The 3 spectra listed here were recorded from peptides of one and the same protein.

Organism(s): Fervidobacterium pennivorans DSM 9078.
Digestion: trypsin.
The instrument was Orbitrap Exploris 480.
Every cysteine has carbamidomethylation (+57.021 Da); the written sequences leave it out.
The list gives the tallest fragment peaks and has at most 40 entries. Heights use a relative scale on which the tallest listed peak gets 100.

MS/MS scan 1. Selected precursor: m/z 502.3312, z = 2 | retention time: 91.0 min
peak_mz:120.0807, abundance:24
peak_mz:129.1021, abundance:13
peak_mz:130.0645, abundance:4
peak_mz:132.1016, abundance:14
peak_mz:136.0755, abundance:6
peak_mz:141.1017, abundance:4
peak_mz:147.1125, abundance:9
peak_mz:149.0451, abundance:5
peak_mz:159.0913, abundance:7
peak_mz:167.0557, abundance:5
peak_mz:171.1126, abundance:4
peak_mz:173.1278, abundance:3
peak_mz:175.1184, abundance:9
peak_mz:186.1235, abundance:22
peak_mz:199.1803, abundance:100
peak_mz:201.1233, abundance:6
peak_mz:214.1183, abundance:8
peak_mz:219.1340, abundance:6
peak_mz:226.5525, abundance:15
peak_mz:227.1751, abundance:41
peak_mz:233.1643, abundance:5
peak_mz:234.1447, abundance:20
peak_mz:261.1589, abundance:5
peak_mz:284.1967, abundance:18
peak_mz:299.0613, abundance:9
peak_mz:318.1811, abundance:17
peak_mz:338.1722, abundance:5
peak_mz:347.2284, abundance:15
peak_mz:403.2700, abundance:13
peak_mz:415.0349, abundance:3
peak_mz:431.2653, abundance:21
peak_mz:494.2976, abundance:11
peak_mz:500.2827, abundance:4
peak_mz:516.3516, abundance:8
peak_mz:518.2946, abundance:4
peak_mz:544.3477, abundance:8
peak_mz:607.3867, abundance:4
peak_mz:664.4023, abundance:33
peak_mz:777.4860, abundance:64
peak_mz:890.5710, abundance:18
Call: ILLGLFISK
ID confidence: 99%
Other candidates: none
Assignments: y1 at 147.1125, y2 at 234.1447, y3 at 347.2284, y4 at 494.2976, y5 at 607.3867, y6 at 664.4023, y7 at 777.4860, y8 at 890.5710, b2 at 227.1751, y1-H2O at 129.1021, a2 at 199.1803, LG internal at 171.1126, IS-CO internal at 173.1278, IS internal at 201.1233, LF-CO internal at 233.1643, LF internal at 261.1589, LLG internal at 284.1967, GLF internal at 318.1811, LGLF internal at 431.2653, immonium F at 120.0807

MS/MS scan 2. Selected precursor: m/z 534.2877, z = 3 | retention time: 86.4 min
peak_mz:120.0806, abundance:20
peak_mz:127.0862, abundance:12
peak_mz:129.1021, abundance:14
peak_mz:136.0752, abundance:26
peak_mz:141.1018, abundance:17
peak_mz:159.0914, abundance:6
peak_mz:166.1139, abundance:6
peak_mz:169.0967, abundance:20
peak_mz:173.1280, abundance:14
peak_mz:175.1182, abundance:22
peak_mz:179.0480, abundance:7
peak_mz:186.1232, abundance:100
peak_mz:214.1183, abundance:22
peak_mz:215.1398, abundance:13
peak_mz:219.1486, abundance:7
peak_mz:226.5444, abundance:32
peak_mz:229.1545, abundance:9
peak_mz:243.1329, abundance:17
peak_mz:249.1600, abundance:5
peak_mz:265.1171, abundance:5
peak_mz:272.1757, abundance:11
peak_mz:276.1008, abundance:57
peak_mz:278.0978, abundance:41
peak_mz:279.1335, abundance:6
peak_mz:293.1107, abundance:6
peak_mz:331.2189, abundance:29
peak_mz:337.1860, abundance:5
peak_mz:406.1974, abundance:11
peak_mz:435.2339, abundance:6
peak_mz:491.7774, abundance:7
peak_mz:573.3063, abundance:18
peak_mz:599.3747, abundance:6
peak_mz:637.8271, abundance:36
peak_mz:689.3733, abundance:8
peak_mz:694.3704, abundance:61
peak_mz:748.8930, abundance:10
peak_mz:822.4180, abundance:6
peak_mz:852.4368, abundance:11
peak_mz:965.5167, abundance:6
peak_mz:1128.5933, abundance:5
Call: NVIEYLYFIDRR
ID confidence: 99%
Other candidates: none
Assignments: y1 at 175.1182, y2 at 331.2189, y2(2+) at 166.1139, y6(2+) at 435.2339, y7(2+) at 491.7774, y8(2+) at 573.3063, y9(2+) at 637.8271, y10(2+) at 694.3704, b2 at 214.1183, y5-NH3 at 689.3733, y6-NH3 at 852.4368, y7-NH3 at 965.5167, a2 at 186.1232, IE-CO internal at 215.1398, IE internal at 243.1329, EY-CO internal at 265.1171, EY internal at 293.1107, IEY internal at 406.1974, immonium F at 120.0806, immonium Y at 136.0752

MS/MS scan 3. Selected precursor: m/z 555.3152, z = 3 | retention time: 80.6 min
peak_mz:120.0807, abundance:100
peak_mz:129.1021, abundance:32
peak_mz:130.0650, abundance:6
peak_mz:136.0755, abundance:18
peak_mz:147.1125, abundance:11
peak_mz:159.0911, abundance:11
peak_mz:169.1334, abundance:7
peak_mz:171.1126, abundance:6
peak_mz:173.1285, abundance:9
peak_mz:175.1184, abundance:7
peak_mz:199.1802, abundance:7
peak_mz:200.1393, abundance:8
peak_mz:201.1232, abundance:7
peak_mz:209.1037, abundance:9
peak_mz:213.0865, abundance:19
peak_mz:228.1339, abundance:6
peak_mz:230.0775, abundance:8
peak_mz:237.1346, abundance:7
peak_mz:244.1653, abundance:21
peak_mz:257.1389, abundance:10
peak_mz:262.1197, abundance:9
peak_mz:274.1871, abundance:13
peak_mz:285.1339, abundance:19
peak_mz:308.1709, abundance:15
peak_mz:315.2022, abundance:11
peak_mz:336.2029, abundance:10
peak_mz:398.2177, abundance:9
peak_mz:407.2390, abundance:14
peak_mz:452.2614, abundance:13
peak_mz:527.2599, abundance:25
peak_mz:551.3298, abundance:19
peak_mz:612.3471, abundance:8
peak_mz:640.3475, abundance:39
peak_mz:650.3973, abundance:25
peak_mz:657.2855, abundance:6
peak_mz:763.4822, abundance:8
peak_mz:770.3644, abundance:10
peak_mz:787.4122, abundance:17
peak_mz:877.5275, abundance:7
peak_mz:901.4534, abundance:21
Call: HFIELFNIVVHAPK
ID confidence: 99%
Other candidates: none
Assignments: y1 at 147.1125, y2 at 244.1653, y3 at 315.2022, y4 at 452.2614, y5 at 551.3298, y6 at 650.3973, y7 at 763.4822, y8 at 877.5275, b2 at 285.1339, b3 at 398.2177, b4 at 527.2599, b5 at 640.3475, b6 at 787.4122, b7 at 901.4534, y1-H2O at 129.1021, a2 at 257.1389, a5 at 612.3471, NI-CO internal at 200.1393, HA internal at 209.1037, NI internal at 228.1339, VH internal at 237.1346, FN internal at 262.1197, VHA internal at 308.1709, VVH internal at 336.2029, VVHA internal at 407.2390, immonium F at 120.0807

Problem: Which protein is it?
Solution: DNA polymerase III, delta subunit (Ferpe_0235, H9UA41).

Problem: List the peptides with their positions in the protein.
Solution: HFIELFNIVVHAPK (224-237), NVIEYLYFIDRR (289-300), ILLGLFISK (309-317).

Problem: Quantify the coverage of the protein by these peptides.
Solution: Residues covered: 35; residues in the protein: 338; coverage: 10%.